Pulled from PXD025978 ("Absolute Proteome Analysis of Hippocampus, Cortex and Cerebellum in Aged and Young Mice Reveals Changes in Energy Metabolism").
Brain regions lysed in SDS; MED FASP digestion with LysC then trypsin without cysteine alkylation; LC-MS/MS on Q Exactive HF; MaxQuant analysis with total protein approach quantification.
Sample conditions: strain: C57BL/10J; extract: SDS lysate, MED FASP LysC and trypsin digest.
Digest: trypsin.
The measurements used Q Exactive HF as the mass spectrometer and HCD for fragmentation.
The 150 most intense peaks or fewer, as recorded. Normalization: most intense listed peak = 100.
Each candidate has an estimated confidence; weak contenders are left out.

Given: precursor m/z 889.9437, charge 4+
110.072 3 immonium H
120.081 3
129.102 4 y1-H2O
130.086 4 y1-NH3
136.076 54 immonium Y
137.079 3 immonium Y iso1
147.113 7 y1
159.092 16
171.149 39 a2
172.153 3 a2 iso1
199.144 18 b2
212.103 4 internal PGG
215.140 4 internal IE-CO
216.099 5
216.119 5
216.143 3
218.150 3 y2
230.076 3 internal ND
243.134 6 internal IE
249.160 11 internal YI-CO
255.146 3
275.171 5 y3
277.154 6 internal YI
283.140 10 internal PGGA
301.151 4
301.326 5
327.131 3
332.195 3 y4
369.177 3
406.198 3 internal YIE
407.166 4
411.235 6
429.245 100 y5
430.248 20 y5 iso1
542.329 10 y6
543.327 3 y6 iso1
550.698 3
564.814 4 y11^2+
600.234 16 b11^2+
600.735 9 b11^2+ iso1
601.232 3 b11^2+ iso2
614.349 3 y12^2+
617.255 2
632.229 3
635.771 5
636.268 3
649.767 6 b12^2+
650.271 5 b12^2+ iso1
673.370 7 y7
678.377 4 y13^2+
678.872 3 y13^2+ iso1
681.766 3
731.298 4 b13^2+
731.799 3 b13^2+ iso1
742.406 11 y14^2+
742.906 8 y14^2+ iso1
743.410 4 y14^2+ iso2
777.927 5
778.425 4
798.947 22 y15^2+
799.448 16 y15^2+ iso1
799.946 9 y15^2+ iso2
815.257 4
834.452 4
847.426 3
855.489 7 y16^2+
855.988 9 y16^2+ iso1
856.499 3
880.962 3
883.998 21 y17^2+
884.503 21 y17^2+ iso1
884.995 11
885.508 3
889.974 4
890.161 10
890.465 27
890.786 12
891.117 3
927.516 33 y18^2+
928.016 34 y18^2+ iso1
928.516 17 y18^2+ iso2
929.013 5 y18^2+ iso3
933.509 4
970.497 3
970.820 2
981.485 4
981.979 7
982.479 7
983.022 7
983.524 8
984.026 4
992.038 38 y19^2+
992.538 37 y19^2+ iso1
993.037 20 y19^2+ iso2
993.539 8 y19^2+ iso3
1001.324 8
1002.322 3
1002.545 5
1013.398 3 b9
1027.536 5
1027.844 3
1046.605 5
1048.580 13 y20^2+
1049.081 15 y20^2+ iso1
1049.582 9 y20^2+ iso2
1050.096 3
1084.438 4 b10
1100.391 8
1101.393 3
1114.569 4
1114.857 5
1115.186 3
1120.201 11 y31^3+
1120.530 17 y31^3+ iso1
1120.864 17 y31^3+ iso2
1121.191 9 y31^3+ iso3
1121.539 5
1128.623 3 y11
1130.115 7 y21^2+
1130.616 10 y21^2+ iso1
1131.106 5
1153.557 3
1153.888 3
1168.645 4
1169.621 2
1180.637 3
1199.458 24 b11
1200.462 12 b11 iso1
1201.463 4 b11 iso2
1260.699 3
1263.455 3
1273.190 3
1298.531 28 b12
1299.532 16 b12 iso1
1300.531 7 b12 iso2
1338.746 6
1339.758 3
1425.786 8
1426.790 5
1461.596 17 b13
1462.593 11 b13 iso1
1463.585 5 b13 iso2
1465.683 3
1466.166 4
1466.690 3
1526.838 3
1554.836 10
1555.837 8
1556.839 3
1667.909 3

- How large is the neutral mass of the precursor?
  By the relation M = (m/z − 1.00728) × 4, M is 3555.746 Da.

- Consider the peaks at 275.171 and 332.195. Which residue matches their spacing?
  A gap of 57.024 fits glycine (G), residue mass 57.021.

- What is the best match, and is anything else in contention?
  VVNDDCTHEADVYIESGIIQQVGRELMIPGGAK [firm, 99%]
Further peaks fit a co-eluting peptide: EYGGLDVLVNNAGIAFK, 2+, precursor 890.47. Ions: y8 834.452, y9 933.509, y10 1046.605, y12 1260.699